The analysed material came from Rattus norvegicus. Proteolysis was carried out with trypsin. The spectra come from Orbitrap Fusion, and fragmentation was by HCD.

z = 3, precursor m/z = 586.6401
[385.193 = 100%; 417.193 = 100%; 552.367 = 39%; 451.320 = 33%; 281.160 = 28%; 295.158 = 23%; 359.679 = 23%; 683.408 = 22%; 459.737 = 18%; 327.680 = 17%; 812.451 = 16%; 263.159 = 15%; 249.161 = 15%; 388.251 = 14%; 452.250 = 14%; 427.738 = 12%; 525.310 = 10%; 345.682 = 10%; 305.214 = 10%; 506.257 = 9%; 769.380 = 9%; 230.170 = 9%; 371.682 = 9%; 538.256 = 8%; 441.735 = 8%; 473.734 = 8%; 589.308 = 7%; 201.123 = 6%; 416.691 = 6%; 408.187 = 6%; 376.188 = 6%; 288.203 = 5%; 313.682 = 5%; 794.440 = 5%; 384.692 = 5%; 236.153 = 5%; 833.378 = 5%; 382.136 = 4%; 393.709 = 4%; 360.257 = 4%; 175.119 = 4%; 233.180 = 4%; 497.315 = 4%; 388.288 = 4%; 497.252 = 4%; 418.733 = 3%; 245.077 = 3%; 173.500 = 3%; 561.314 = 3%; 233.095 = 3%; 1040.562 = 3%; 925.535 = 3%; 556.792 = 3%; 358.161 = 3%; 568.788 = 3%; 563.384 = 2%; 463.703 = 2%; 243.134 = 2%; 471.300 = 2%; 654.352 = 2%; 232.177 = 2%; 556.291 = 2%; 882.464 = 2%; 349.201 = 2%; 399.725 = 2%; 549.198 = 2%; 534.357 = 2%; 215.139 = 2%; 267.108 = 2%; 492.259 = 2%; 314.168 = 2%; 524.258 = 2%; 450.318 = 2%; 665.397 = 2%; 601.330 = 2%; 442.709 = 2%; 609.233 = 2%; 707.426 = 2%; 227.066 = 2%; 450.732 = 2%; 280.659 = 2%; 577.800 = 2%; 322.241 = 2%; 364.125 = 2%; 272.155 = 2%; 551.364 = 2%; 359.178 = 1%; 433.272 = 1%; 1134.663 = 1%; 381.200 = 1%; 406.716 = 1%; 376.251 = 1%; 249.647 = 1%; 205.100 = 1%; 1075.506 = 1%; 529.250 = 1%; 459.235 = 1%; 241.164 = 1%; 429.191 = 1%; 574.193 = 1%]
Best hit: [TMTpro]-M[Oxidation]HEDIEMTK[TMTpro]
Assignment confidence: almost certain, 99%
Other possibilities: none
Mods: a TMTpro tag on the N-terminus, oxidation on M1 and a TMTpro tag on K9; Calculated monoisotopic mass: 1756.8985 Da; Backbone bonds with an ion: 8 of 8; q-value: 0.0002; Measured neutral mass: 1756.898 Da
Matched peaks:
- int(MT-CO), 205.100
- int(IE-CO), 215.139
- int(ED-H2O), 227.066
- int(MT), 233.095
- int(IE), 243.134
- int(ED), 245.077
- int(HE), 267.108
- b2²⁺, 295.158
- cleaved tag, 305.214
- int(EDI), 358.161
- b3²⁺, 359.679
- int(HED-H2O), 364.125
- int(HED), 382.136
- b4-H2O²⁺, 408.187
- b4²⁺, 417.193
- y1, 451.320
- b1, 452.250
- b5²⁺, 473.734
- b2-CH4SO, 525.310
- b6-H2O²⁺, 529.250
- y2-H2O, 534.357
- b6²⁺, 538.256
- y2, 552.367
- a2, 561.314
- b2, 589.308
- b3-CH4SO, 654.352
- y3-H2O, 665.397
- y3, 683.408
- b4-CH4SO, 769.380
- y4-H2O, 794.440
- y4, 812.451
- b4, 833.378
- b5-CH4SO, 882.464
- y5, 925.535
- y6, 1040.562
- b6, 1075.506